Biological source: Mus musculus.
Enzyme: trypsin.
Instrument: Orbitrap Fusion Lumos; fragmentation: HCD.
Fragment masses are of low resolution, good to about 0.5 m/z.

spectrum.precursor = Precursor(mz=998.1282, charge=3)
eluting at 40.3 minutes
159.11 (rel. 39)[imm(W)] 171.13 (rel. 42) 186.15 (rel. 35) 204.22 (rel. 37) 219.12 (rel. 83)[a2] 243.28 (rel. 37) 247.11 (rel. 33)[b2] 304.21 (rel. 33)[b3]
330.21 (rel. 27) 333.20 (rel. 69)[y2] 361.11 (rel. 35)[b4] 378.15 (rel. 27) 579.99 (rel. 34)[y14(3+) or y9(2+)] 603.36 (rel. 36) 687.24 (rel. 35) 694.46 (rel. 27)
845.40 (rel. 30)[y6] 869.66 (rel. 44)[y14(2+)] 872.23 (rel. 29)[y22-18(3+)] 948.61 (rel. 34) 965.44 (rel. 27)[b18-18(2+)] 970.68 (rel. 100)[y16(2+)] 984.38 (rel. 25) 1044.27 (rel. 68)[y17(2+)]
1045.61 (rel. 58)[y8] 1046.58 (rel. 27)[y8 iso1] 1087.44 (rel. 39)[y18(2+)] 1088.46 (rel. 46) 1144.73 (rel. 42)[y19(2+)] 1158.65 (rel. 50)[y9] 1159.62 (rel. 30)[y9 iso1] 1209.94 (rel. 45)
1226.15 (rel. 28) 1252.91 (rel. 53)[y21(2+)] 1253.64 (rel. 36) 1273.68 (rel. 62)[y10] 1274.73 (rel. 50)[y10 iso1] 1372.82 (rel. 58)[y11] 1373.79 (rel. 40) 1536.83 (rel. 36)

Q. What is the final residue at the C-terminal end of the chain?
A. That is lysine (K).

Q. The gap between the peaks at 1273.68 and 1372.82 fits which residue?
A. Observed difference: 99.14. Matching residue: valine (V). Residue mass: 99.07.

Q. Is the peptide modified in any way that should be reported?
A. No modification to report.

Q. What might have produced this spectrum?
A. DMGGQSENSFSDTTYVDISIRENIWK
Est. probability: 99%
Alternative assignments: none found

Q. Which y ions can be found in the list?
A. y2, y6, y8, y9, y10, y11, y14, y16, y17, y18, y19 and y21.

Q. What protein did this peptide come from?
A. Cadherin-17 (Cdh17, Q9R100), residues 214 to 239.